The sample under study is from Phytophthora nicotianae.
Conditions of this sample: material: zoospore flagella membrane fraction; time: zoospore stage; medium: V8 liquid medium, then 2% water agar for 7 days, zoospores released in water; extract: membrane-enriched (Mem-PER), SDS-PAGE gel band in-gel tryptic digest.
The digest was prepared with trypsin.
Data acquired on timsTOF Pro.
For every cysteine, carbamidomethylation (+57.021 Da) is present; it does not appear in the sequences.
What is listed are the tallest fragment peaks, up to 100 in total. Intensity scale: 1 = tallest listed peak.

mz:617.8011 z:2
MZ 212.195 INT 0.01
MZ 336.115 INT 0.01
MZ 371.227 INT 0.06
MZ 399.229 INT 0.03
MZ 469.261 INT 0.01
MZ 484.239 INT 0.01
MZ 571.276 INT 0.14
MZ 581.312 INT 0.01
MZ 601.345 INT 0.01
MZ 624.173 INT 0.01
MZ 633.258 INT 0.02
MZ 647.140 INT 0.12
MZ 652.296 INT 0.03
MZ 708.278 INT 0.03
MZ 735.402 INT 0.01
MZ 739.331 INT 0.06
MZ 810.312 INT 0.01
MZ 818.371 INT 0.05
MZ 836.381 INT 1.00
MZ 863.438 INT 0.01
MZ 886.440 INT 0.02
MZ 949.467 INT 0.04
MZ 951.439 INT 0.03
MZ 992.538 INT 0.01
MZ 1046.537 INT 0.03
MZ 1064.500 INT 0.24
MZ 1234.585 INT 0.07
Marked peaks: 652.296 is y6, 739.331 is y7 +S, 836.381 is y8 +P, 949.467 is y9 +L, 1064.500 is y10 +D, 399.229 is b4, 818.371 is y8-H2O, 633.258 is internal-PSADFN[Deamidated]
Top hit: AVDLPSADFN[Deamidated]GK, 80% / something unlisted, 20%
Precursor neutral mass: 1233.588 Da